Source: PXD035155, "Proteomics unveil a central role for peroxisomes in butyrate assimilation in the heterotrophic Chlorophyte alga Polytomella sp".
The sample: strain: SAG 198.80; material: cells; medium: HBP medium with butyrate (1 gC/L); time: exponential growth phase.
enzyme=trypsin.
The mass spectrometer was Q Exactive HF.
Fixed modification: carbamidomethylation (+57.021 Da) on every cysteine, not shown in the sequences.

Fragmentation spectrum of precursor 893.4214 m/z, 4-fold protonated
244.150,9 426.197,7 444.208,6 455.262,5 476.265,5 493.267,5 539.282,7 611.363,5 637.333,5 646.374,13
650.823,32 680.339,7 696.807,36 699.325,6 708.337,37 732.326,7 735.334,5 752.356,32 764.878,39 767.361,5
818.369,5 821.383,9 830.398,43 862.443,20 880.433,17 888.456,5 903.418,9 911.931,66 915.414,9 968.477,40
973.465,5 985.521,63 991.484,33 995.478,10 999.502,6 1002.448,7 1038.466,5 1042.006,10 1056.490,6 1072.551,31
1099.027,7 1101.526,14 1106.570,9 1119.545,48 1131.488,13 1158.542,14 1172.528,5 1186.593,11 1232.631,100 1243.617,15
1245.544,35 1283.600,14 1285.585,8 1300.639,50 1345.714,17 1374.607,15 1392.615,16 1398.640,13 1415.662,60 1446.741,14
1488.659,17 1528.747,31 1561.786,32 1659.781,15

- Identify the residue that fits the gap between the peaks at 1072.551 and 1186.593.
  The spacing comes out at 114.042. That corresponds to asparagine (N), residue mass 114.043.

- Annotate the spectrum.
  y4	455.262
y5 +R	611.363
y8 +PNY	985.521
y8++	493.267
y9 +S	1072.551
y10 +N	1186.593
y11 +G	1243.617
y12 +G	1300.639
y12++	650.823
y13 +D	1415.662
y13++	708.337
y14 +L	1528.747
y14++	764.878
y15 +M	1659.781
y15++	830.398
y16++ +Y	911.931
y17++ +L	968.477
y18++ +F	1042.006
y19++ +N	1099.027
b7	680.339
b8 +S	767.361
b10 +LD	995.478
b11 +Y	1158.542
b13 +SE	1374.607
b14 +N	1488.659
y12-NH3	1283.600
y13-NH3	1398.640
y13-H2O++	699.325
y16-NH3++	903.418
b9-H2O	862.443
internal-QSLD	444.208
internal-PPNQSL	637.333

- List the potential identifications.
  TAAPPNQSLDYSENFLYMLDGGNSPNYRPNPK, very high

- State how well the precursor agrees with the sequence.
  By calculation the m/z is 893.4203, which means an error of +1.2 ppm.

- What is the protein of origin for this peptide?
  Citrate synthase (PPAR00522_LOCUS16963, A0A7S0VEM7, Polytomella parva), residues 222 to 253.